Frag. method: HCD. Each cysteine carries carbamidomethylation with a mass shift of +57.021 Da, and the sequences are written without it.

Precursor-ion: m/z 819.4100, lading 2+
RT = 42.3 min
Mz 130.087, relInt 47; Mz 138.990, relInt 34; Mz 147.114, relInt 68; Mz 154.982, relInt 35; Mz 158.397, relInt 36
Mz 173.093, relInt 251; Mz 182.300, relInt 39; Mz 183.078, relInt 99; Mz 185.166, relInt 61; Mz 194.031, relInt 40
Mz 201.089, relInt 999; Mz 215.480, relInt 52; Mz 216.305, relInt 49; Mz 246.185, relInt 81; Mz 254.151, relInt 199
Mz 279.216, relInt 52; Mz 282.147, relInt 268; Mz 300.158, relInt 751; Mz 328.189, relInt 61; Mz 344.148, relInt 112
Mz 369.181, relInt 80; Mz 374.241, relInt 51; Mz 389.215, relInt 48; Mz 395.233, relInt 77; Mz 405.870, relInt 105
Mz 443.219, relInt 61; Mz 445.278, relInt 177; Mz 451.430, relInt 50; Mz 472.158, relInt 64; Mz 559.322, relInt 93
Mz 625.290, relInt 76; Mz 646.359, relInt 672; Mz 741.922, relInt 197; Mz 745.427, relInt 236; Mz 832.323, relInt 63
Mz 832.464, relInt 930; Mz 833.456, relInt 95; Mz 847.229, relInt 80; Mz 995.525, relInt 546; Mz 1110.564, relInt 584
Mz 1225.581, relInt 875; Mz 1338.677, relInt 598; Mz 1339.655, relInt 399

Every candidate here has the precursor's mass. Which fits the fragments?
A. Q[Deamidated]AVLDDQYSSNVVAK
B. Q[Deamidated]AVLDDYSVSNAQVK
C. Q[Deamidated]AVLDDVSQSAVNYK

Choose B, Q[Deamidated]AVLDDYSVSNAQVK.

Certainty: secure
Assignments: 147.114 -> y1, 246.185 -> y2, 374.241 -> y3, 445.278 -> y4, 559.322 -> y5, 646.359 -> y6, 745.427 -> y7, 832.464 -> y8, 995.525 -> y9, 1110.564 -> y10, 1225.581 -> y11, 1338.677 -> y12, 201.089 -> b2, 300.158 -> b3, 130.087 -> y1-17, 183.078 -> b2-18, 282.147 -> b3-18, 395.233 -> b4-18, 625.290 -> b6-18, 173.093 -> a2, 328.189 -> internal-VLD, 344.148 -> internal-LDD, 443.219 -> internal-VLDD